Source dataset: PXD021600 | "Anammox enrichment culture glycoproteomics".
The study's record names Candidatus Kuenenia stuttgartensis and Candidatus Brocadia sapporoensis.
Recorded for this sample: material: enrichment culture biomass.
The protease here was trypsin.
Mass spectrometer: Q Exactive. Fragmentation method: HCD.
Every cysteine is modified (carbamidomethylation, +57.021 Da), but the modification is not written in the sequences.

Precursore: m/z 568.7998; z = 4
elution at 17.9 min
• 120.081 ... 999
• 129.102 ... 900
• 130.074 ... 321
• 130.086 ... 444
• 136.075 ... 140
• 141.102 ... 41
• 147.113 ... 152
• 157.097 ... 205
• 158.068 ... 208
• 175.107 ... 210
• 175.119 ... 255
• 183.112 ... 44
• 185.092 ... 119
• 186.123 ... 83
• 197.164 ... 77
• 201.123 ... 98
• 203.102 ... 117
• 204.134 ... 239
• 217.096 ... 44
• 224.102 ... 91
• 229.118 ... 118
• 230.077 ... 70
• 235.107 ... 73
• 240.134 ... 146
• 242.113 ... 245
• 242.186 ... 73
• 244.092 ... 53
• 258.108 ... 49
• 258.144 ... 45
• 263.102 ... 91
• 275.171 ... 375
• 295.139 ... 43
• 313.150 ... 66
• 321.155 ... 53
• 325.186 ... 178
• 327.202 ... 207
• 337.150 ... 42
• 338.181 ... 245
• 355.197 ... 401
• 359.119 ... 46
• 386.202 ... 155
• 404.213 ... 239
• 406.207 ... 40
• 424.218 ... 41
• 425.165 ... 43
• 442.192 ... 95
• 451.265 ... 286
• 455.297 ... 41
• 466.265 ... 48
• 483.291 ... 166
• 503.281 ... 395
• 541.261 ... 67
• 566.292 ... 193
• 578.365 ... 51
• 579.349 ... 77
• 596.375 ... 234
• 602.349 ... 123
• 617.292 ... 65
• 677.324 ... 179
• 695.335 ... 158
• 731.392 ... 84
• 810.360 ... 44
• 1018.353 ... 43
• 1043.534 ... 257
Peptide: KLPSGIFDNEKPSQEVVEAGK
Chance of being right: 99%
Molecular formula: C100H162N26O34
Monoisotopic mass: 2271.1747 Da
Intensity explained: 60%
Bond coverage: 11 of 20
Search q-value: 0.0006
Peak labels: 120.081 (Imm-F) | 129.102 (y1-H2O) | 130.086 (y1-NH3) | 355.197 (internal EKP) | 503.281 (y5) | 275.171 (y3) | 1043.534 (y10) | 242.113 (internal PSG) | 404.213 (y4) | 204.134 (y2) | 596.375 (b6) | 483.291 (b5) | 386.202 (y4-H2O) | 147.113 (y1) | 602.349 (y6) | 442.192 (internal PSQE) | 224.102 (internal PSG-H2O) | 731.392 (y7) | 186.123 (y2-H2O) | 579.349 (b6-NH3) | 242.186 (b2) | 541.261 (internal PSQEV) | 313.150 (internal PSQ) | 617.292 (internal PSGIFD) | 578.365 (b6-H2O) | 258.108 (internal EAG) | 466.265 (b5-NH3) | 359.119 (internal DNE) | 258.144 (y3-NH3) | 295.139 (internal PSQ-H2O) | 455.297 (a5)